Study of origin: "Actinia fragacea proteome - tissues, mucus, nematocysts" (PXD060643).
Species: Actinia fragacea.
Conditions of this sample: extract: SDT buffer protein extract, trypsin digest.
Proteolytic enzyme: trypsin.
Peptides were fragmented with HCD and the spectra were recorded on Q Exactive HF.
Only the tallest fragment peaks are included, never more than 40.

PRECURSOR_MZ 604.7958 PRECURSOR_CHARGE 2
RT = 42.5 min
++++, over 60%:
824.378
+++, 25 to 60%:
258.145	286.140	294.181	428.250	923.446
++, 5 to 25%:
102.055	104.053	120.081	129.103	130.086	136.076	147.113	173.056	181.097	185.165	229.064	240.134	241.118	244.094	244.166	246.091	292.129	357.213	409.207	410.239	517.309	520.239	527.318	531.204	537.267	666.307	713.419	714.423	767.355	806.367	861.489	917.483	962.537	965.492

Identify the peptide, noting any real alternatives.
N(+0.98)GLVGTEQDFK - almost certain, 98%

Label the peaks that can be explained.
  824.378 y7
  286.140 b3
  258.145 a3
  923.446 y8
  294.181 y2
  129.103 y1-H2O
  120.081 F immonium
  147.113 y1
  806.367 y7-H2O
  409.207 y3
  173.056 b2
  767.355 y6
  537.267 y4
  102.055 E immonium
  666.307 y5
  130.086 y1-NH3
  244.094 int QD
  520.239 y4-NH3

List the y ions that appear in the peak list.
y1, y2, y3, y4, y5, y6, y7 and y8.